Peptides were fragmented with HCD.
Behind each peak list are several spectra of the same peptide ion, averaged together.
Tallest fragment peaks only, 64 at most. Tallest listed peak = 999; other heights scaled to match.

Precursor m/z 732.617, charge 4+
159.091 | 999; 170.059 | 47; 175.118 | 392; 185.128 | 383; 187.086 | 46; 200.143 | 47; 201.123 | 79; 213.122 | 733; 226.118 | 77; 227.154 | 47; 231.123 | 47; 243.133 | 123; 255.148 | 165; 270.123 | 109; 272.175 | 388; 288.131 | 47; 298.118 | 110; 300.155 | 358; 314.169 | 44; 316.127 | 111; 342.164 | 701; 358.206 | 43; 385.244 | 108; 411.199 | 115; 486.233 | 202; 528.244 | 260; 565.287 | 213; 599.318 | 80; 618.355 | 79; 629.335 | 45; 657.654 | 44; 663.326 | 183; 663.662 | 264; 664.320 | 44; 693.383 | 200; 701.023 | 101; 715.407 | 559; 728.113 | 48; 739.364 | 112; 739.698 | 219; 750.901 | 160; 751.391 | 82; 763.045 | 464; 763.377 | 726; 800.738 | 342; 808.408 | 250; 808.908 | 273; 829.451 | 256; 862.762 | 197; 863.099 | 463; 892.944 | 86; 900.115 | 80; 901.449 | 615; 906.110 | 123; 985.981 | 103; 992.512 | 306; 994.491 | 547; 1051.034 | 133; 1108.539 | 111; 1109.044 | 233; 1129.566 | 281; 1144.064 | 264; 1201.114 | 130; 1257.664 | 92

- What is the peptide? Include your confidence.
  1. A[+27.9949]LEWLADIWWDDKKHYNPSLKDR | confident

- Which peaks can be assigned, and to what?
  159.09 imm(W); 175.12 y(1); 185.13 a(2); 201.12 internal SL; 213.12 b(2); 243.13 internal LE; 288.13 internal EW-CO; 298.12 internal EW-H2O; 300.16 internal LAD; 314.17 a(3); 316.13 internal EW; 342.16 b(3); 358.21 y(6)²⁺; 486.23 internal WLAD; 528.24 b(4); 565.29 y(9)²⁺; 618.36 y(5); 629.34 y(10)²⁺; 663.33 y(15)³⁺; 663.66 y(15)³⁺+i; 693.38 y(11)²⁺; 701.02 y(16)³⁺; 715.41 y(6); 728.11 precursor-H2O⁴⁺; 739.36 y(17)³⁺; 739.70 y(17)³⁺+i; 750.90 y(12)²⁺; 751.39 y(12)²⁺+i; 763.05 y(18)³⁺; 763.38 y(18)³⁺+i; 800.74 y(19)³⁺; 808.41 y(13)²⁺; 808.91 y(13)²⁺+i; 829.45 y(7); 862.76 y(20)³⁺; 863.10 y(20)³⁺+i; 892.94 y(14)-NH3²⁺; 901.45 y(14)²⁺; 985.98 y(15)-NH3²⁺; 992.51 y(8); 994.49 y(15)²⁺; 1051.03 y(16)²⁺; 1108.54 y(17)²⁺; 1109.04 y(17)²⁺+i; 1129.57 y(9); 1144.06 y(18)²⁺; 1257.66 y(10)

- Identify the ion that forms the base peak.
  Peak m/z 159.091 -> imm(W): the immonium ion of tryptophan.

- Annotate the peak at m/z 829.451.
  It is y(7) at m/z 829.451: the last 7 residues (NPSLKDR), charge 1+.